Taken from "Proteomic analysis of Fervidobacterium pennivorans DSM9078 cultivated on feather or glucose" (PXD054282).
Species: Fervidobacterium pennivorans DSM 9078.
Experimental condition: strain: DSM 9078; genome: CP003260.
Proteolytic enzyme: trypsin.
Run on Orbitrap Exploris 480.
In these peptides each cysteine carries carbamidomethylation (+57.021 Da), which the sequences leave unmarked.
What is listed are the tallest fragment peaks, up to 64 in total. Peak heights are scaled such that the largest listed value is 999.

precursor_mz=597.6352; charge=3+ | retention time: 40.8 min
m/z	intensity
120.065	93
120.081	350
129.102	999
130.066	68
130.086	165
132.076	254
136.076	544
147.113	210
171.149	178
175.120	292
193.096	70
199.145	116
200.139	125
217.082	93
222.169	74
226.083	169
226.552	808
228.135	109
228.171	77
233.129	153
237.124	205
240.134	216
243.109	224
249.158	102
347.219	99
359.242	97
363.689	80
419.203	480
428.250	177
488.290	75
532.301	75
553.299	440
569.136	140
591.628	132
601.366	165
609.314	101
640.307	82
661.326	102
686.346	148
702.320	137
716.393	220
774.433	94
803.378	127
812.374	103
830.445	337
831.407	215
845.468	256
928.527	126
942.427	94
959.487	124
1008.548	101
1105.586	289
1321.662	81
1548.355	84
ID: NQNLSEPYAELKEGAK (99%)
Chemical formula: C77H123N21O28; Calculated mass: 1789.8846 Da; Precursor error: -0.5 ppm; Bond coverage: 8 of 15; Protein match: Sugar phosphatase of HAD superfamily (Ferpe_0294, H9UA92); Residues: 5-20
Marked peaks: 129.102: y1-18; 130.086: y1-17; 136.076: imm. Y; 147.113: y1; 200.139: y2-18; 226.083: b2-17; 243.109: b2; 428.250: internal-LKEG; 532.301: y5; 553.299: y10(2+); 591.628: p-18(3+); 609.314: y11-17(2+); 661.326: y12(2+); 774.433: y7; 845.468: y8; 1008.548: y9; 1105.586: y10; 1321.662: y12